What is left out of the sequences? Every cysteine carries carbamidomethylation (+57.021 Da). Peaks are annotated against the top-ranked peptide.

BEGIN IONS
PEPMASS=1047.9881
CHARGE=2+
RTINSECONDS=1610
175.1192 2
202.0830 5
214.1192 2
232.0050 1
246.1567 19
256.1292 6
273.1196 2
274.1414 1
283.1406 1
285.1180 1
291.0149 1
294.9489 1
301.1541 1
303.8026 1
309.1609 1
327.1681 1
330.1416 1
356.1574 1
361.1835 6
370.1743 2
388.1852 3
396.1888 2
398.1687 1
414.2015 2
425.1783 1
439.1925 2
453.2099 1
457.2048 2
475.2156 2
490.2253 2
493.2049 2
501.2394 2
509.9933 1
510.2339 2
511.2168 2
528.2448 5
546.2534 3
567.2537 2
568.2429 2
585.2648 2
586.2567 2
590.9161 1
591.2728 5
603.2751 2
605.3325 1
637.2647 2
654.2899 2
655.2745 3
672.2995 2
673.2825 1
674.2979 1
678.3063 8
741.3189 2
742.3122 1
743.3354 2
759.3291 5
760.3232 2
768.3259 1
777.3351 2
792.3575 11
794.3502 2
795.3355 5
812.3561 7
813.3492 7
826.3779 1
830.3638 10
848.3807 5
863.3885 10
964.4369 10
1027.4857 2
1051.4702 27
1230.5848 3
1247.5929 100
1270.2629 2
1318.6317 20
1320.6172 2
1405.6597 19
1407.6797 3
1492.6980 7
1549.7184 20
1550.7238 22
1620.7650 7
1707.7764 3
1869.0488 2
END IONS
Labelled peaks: 175.1192 y1; 202.0830 int. NS; 214.1192 int. VN; 246.1567 y2; 256.1292 b3-H2O; 273.1196 int. NSA; 274.1414 b3; 283.1406 int. SVN-H2O; 301.1541 int. SVN; 330.1416 int. NSAG; 361.1835 y3; 370.1743 b4-H2O; 388.1852 b4; 457.2048 b5-H2O; 475.2156 b5; 490.2253 y4; 528.2448 b6-H2O; 546.2534 b6; 567.2537 y11-NH3^2+; 585.2648 b7-H2O; 586.2567 b7-NH3; 591.2728 y5; 603.2751 b7; 672.2995 b8-H2O; 673.2825 b8-NH3; 678.3063 y6; 759.3291 b9-H2O; 760.3232 b9-NH3; 777.3351 b9; 792.3575 y7; 830.3638 b10-H2O; 848.3807 b10; 863.3885 y8; 964.4369 y9; 1027.4857 b12-NH3; 1051.4702 y10; 1247.5929 y12; 1318.6317 y13; 1405.6597 y14; 1492.6980 y15; 1549.7184 y16; 1550.7238 y16 isotope; 1620.7650 y17; 1707.7764 y18
Best hit: SSVNSAGSSAPVSTANSTEDAR (99%)
Formula: C81H135N27O38
Precursor error: +7.4 ppm
Backbone bonds with an ion: 18 of 21
Protein: Raftlin (RFTN1, Q14699)
Position in protein: 167-188
Species: Homo sapiens
Precursor neutral mass: 2093.962 Da
Order not shown by the fragments: S1-V3, P11-V12

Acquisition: Sample organism: Homo sapiens. The fragments were produced by HCD.